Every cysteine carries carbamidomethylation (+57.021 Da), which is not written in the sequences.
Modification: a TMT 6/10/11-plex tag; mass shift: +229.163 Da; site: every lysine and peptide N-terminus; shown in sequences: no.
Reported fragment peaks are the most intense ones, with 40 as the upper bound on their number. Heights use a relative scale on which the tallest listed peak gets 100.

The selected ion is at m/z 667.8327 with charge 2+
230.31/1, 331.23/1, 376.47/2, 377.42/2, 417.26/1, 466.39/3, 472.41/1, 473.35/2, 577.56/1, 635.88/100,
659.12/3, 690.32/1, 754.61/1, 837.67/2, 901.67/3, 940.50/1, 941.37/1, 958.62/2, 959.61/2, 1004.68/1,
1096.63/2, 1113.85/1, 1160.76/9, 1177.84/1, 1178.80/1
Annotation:
* 466.39 = a2
* 659.12 = prec-H2O++
* 754.61 = b4
* 901.67 = b5
* 958.62 = b6
* 1160.76 = b8
Call: TYM(+15.99)LFGSDR, 0.90
PTMs: oxidation on M3; Molecular formula: C56[13C]4H92N13[15N]O18S; Monoisotopic mass: 1333.6539 Da; Precursor error: -2.3 ppm; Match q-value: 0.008; Protein match: Glutathione S-transferase kappa 1 (Gstk1, Q9DCM2); Residues: 194-202; Species: Mus musculus; Order taken from the database: T1-L4, S7-D8

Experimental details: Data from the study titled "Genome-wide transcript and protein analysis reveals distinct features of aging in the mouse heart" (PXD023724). Sample from Mus musculus. Experimental condition: strain: Diversity Outbred; material: heart; mixed in run: 10 mice of ages 6, 12 and 18 months, both sexes. Proteins were cut into peptides with trypsin. The measurements used Orbitrap Fusion as the mass spectrometer and CID for fragmentation. MS2 resolution: low (0.5 m/z tolerance).